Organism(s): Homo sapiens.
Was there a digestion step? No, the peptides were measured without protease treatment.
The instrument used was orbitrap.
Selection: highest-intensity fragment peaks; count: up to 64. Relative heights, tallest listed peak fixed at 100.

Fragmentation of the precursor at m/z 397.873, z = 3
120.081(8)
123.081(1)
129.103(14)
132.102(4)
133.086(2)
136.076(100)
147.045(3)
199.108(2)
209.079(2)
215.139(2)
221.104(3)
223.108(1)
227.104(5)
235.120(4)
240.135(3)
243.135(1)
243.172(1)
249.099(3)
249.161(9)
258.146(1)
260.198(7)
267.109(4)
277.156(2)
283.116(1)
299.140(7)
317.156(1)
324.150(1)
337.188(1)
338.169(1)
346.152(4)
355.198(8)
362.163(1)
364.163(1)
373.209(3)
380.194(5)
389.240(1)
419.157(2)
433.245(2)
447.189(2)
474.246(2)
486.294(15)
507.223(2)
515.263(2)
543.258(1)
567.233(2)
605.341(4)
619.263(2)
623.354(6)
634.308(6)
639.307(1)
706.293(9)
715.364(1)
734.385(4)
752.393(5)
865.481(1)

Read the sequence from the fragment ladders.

The precursor at m/z 397.873 with charge 3+ has a neutral mass of 1190.597 Da.

y ions: C-terminus first, starting mass water plus a proton (19.018):
y1 132.102: +113.084 = L/I
y2 260.198: +128.096 = K
y3 389.240: +129.042 = E
y4 486.294: +97.054 = P
y5 623.354: +137.060 = H
y6 752.393: +129.039 = E
y7 865.481: +113.088 = L/I
Remaining mass between the last y ion and MH+: 326.12 = tentatively Y + Y

The steps fix {326.12}LEHPEKL, where a mass stands for residues that they leave open. Leu and Ile weigh the same, so both are written L.

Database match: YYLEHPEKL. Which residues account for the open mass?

YY accounts for the 326.12 gap (calc. 326.127).
Its calculated mass is 1190.597 Da, and the precursor gives 1190.597.

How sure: confident, 99%
Fragment matches:
132.102 y1
136.076 Imm-Y
199.108 int(PE-CO)
215.139 int(LE-CO)
227.104 int(PE)
235.120 int(HP)
240.135 int(EK-H2O)
243.135 int(LE)
243.172 y2-NH3
249.099 int(EH-H2O)
249.161 int(YL-CO)
258.146 int(EK)
260.198 y2
267.109 int(EH)
277.156 int(YL)
299.140 a2
337.188 int(PEK-H2O)
346.152 int(EHP-H2O)
355.198 int(PEK)
364.163 int(EHP)
380.194 int(LEH)
389.240 y3
433.245 y7 2+
486.294 y4
543.258 int(YLEH)
605.341 y5-H2O
623.354 y5
734.385 y6-H2O
752.393 y6
865.481 y7